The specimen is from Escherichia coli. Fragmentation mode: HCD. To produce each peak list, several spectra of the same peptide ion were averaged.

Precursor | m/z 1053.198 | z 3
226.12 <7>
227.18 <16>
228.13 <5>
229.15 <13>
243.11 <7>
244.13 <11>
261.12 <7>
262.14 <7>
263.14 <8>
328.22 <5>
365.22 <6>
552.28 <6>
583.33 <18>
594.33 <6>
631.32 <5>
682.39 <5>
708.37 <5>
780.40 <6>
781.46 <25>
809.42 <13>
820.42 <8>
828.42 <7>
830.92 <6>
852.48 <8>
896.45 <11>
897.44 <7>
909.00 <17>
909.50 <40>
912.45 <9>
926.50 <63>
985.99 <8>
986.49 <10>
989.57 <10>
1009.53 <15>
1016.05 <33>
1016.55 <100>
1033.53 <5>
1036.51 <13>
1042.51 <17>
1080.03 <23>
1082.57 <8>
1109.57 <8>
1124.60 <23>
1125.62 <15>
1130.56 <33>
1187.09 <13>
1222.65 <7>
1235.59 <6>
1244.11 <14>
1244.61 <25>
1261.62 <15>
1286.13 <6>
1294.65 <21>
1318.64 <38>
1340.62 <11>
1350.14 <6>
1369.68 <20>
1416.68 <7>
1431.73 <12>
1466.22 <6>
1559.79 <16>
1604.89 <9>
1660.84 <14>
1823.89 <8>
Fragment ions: 552.28 [y4] | 708.37 [y6 +GV] | 809.42 [y7 +T] | 896.45 [y8 +S] | 1009.53 [y9 +L] | 1261.62 [y11 +HD] | 631.32 [y11^2] | 1318.64 [y12 +G] | 1431.73 [y13 +I] | 1559.79 [y15 +GA] | 780.40 [y15^2] | 1660.84 [y16 +T] | 830.92 [y16^2] | 1823.89 [y17 +Y] | 912.45 [y17^2] | 985.99 [y18^2 +F] | 1036.51 [y19^2 +T] | 1080.03 [y20^2 +S] | 1130.56 [y21^2 +T] | 1187.09 [y22^2 +L] | 1244.11 [y23^2 +N] | 1294.65 [y24^2 +T] | 1466.22 [y27^2 +TNQ] | 227.18 [b2 +IL] | 328.22 [b3 +T] | 1235.59 [y23-NH3^2] | 1286.13 [y24-NH3^2] | 1350.14 [y25-NH3^2] | 228.13 [NL internal] | 243.11 [NQ internal] | 897.44 [y8 iso1] | 986.49 [y18^2 iso1] | 1244.61 [y23^2 iso1]
Candidate: ILTNQTNLTSTFYTGAIGHDLSTGVEFTR
Assignment confidence: 0.99
Other candidates: none found
Mods: none
Calculated monoisotopic mass: 3156.5728 Da
Intensity explained: 43%
Order taken from the database: N4-Q5, G15-A16, H19-D20, G24-V25, E26-R29